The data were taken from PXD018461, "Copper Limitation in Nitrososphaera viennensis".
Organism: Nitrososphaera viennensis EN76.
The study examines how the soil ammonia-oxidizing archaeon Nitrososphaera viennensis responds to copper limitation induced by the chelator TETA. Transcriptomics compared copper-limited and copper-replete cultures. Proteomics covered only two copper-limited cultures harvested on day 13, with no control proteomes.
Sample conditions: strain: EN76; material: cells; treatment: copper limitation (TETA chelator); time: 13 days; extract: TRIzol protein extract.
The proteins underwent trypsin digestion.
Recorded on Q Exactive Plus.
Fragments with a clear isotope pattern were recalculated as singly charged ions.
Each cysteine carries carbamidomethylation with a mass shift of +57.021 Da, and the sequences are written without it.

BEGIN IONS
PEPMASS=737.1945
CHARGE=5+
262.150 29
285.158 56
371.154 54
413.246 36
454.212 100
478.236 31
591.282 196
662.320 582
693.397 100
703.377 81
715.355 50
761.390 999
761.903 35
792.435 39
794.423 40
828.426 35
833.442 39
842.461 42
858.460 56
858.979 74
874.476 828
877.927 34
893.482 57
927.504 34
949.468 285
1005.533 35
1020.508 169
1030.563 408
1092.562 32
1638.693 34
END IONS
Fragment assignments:
mz,ion
262.150,y2
371.154,internal GPTD
591.282,y5
662.320,y6
693.397,y13(2+)
761.390,y7
794.423,y15(2+)
858.460,y16(2+)
874.476,y8
1005.533,y27(3+)
1030.563,y10
Likeliest peptide: IGPTDALLHLSQITDDYLKSDVKQGVIVANQSSR 90%
Intensity explained: 72%; Cleavages seen: 10 of 33; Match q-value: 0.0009; Protein match: DNA-directed RNA polymerase subunit Rpo7 (rpoE', A0A060HG43); Species: Nitrososphaera viennensis; Residues whose order the peaks leave open: I1-L7, L8-L18, S20-D21, V22-Q24, G25-V26, N30-S32, S33-R34